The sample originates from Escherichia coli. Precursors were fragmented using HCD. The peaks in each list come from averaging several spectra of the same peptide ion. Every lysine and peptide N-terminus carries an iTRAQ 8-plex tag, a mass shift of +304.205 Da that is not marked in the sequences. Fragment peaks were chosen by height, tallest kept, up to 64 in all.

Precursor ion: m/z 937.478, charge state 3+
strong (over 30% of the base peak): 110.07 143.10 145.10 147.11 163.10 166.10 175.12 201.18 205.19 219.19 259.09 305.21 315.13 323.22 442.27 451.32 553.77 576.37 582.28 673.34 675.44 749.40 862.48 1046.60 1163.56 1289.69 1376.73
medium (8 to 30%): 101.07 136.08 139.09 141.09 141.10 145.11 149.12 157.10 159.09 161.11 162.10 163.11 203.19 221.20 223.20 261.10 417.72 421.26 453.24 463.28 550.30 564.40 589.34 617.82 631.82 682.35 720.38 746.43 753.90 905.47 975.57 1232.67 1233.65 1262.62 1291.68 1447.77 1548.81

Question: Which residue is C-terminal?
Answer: Arginine (R).

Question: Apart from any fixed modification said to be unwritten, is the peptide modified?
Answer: No, there is none to report.

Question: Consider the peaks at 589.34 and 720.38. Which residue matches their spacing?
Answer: The residue mass of methionine (M) is 131.04, which matches the gap of 131.04.

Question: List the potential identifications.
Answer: HFMNASGGGVTASGGEAILQAEFVR [firm, 99%]

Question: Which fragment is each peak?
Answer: [(175.12, "y1"), (421.26, "y3"), (550.30, "y4"), (749.40, "y6"), (862.48, "y7"), (975.57, "y8"), (1046.60, "y9"), (1232.67, "y11"), (1289.69, "y12"), (1376.73, "y13"), (1447.77, "y14"), (1548.81, "y15"), (442.27, "b1"), (589.34, "b2"), (720.38, "b3"), (417.72, "b4^2+"), (905.47, "b5"), (453.24, "b5^2+"), (553.77, "b8^2+"), (1163.56, "b9"), (582.28, "b9^2+"), (1262.62, "b10"), (631.82, "b10^2+"), (682.35, "b11^2+"), (673.34, "b11-18^2+"), (315.13, "int. GGEA"), (101.07, "immonium Q"), (110.07, "immonium H"), (305.21, "whole tag")]

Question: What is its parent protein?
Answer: Pyruvate formate-lyase 1-activating enzyme (pflA, P0A9N4), residues 65 to 89.

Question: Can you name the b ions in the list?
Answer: b1, b2, b3, b4, b5, b8, b9, b10 and b11.